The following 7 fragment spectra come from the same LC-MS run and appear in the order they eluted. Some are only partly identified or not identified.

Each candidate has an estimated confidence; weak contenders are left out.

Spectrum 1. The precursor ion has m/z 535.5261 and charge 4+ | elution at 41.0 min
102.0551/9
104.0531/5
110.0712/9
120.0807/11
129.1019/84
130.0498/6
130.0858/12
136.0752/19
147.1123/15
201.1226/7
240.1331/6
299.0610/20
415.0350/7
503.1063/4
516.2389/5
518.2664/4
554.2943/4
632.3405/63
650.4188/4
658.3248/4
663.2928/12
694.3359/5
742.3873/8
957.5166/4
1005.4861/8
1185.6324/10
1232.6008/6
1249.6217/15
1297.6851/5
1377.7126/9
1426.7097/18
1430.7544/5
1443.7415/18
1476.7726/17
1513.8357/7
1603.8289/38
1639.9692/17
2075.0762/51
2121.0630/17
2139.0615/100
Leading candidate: [Acetyl]-SEKFEVKDLNM[Oxidation]KPGMSLK (confidence 90%)
Formula: C93H155N23O30S2; Backbone bonds with an ion: 8 of 17; Source protein: Galectin-2 (Lgals2, Q9CQW5)
Ion assignments:
102.0551	a1
104.0531	Imm-M
120.0807	Imm-F
129.1019	y1-H2O
130.0498	b1
130.0858	y1-NH3
147.1123	y1
516.2389	b4-H2O
518.2664	y5-NH3
632.3405	y6
663.2928	b5
957.5166	y9-CH4SO
1005.4861	b8
1232.6008	b10
1249.6217	y11
1377.7126	y12
1443.7415	b12-CH4SO
1476.7726	y13
2139.0615	prec

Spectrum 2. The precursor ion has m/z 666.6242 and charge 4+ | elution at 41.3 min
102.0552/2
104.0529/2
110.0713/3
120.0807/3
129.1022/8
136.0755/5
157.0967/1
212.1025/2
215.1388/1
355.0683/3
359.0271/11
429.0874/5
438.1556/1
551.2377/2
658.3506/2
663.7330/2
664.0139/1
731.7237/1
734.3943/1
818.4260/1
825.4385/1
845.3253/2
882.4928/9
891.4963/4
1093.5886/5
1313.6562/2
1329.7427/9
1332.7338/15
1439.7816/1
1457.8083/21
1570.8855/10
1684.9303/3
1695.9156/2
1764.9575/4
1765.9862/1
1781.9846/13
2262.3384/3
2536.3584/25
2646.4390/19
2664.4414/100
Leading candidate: SPLKLEVDPNIQAVRTQEKEQIK (confidence 60%)
Ion assignments:
102.0552	Imm-E
129.1022	y1-H2O
157.0967	a2
882.4928	b8
891.4963	y15^2+
1093.5886	b10
1329.7427	y11
1457.8083	y12
1570.8855	y13
1684.9303	y14
1764.9575	y15-NH3
1781.9846	y15

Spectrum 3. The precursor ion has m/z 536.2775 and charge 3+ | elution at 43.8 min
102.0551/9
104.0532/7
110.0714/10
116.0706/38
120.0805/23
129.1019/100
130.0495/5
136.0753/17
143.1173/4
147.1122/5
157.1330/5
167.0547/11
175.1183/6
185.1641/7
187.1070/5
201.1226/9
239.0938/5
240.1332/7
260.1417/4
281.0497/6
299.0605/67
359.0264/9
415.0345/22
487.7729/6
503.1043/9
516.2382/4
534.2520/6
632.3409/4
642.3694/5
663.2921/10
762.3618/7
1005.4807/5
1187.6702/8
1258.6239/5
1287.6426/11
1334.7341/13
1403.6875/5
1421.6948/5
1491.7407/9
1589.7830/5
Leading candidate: [Acetyl]-SEKFEVKDLNMKP (confidence 99%)
Formula: C71H115N17O23S; Backbone bonds with an ion: 6 of 12; Source protein: Galectin-2 (Lgals2, Q9CQW5)
Ion assignments:
102.0551	a1
104.0532	Imm-M
116.0706	y1
120.0805	Imm-F
130.0495	b1
516.2382	b4-H2O
534.2520	b4
663.2921	b5
762.3618	b6
1005.4807	b8
1491.7407	b12

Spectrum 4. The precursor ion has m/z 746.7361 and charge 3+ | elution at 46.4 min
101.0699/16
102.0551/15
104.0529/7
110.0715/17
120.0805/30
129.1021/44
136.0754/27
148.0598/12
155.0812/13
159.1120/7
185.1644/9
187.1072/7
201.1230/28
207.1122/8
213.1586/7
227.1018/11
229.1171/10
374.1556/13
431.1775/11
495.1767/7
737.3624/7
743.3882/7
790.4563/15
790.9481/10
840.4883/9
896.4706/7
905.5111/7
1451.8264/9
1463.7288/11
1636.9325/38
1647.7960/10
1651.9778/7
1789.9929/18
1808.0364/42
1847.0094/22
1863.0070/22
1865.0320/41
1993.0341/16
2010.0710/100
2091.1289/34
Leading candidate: EVPQSRPILYRQVLQGPEE (confidence 90%)
Formula: C99H160N28O31; Backbone bonds with an ion: 5 of 18; Source protein: Proline-rich acidic protein 1 (Prap1, Q80XD8)
Ion assignments:
101.0699	Imm-Q
102.0551	a1
136.0754	Imm-Y
148.0598	y1
155.0812	internal GP
185.1644	internal VL-CO
201.1230	a2
213.1586	internal VL
227.1018	internal PE
229.1171	b2
374.1556	y3
431.1775	y4
840.4883	b14^2+
1789.9929	b15-H2O
1808.0364	b15
1847.0094	b16-H2O
1865.0320	b16
1993.0341	y17-NH3
2010.0710	y17
2091.1289	b18

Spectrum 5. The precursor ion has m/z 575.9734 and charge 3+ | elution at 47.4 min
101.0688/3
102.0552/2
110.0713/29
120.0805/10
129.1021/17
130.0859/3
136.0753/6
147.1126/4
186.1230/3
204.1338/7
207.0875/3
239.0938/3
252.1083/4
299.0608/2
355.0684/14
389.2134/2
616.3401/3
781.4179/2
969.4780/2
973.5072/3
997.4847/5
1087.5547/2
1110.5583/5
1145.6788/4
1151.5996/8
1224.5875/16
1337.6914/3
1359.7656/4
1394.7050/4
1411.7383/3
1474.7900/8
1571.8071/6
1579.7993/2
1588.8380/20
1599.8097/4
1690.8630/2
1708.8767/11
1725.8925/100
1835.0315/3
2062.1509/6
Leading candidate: HNDVDRFLINLGQGK (confidence 99%)
Formula: C75H120N24O23; Backbone bonds with an ion: 11 of 14; Source protein: Galectin-2 (Lgals2, Q9CQW5)
Ion assignments:
110.0713	Imm-H
120.0805	Imm-F
129.1021	y1-H2O
130.0859	y1-NH3
147.1126	y1
186.1230	y2-H2O
204.1338	y2
252.1083	b2
389.2134	y4
616.3401	y6
997.4847	b8
1110.5583	b9
1145.6788	y10
1224.5875	b10
1337.6914	b11
1359.7656	y12
1394.7050	b12
1474.7900	y13
1571.8071	y14-NH3
1579.7993	b14
1588.8380	y14
1725.8925	prec

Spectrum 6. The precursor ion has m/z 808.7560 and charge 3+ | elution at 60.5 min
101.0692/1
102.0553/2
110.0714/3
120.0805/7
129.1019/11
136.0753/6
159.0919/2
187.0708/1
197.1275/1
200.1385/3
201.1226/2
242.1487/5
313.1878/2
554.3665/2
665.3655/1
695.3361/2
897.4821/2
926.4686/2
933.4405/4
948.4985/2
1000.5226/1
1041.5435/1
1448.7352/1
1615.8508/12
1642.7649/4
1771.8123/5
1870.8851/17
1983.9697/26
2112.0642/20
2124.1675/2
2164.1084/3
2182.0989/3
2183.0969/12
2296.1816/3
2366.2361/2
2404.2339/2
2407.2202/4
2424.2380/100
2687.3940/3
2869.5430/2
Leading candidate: GALAKLVEAIRTNYNDRYDEI (confidence 90%)
Formula: C106H170N30O35; Backbone bonds with an ion: 9 of 20; Source protein: Large ribosomal subunit protein eL8 (Rpl7a, P12970)
Ion assignments:
101.0692	a2
102.0553	Imm-E
136.0753	Imm-Y
242.1487	b3
313.1878	b4
554.3665	b6
695.3361	y5
1642.7649	y13
1771.8123	y14
1870.8851	y15
1983.9697	y16
2112.0642	y17
2164.1084	b19
2183.0969	y18
2296.1816	y19
2424.2380	prec

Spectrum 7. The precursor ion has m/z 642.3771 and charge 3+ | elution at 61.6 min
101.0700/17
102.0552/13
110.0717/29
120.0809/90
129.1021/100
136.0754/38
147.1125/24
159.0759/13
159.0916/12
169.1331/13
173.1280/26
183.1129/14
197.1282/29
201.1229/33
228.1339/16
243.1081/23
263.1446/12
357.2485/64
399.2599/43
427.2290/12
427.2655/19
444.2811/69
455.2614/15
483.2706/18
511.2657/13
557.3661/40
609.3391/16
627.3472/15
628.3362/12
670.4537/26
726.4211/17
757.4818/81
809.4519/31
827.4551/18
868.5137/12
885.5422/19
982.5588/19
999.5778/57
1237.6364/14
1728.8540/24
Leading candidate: AGVGGITAVTVNQSLLSPLK (confidence 99%)
Formula: C85H149N23O27; Backbone bonds with an ion: 13 of 19; Source protein: Keratin, type II cytoskeletal 8 (Krt8, P11679)
Ion assignments:
101.0700	a2
129.1021	y1-H2O
147.1125	y1
173.1280	internal VT-CO
183.1129	internal VT-H2O
201.1229	internal VT
228.1339	b3
243.1081	internal NQ
357.2485	y3
427.2655	a6
444.2811	y4
455.2614	b6
557.3661	y5
609.3391	b8-H2O
627.3472	b8
670.4537	y6
726.4211	b9
757.4818	y7
809.4519	b10-H2O
827.4551	b10
868.5137	y8-NH3
885.5422	y8
982.5588	y9-NH3
999.5778	y9

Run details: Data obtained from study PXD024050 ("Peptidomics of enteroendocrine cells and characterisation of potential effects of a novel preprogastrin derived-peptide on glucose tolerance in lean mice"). Sample from Mus musculus. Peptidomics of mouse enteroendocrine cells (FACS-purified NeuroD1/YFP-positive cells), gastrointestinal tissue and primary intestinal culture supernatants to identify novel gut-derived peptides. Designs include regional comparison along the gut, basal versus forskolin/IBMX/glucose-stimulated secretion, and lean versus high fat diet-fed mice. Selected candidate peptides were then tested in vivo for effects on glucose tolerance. Protease digestion: not performed. These spectra were measured on Q Exactive.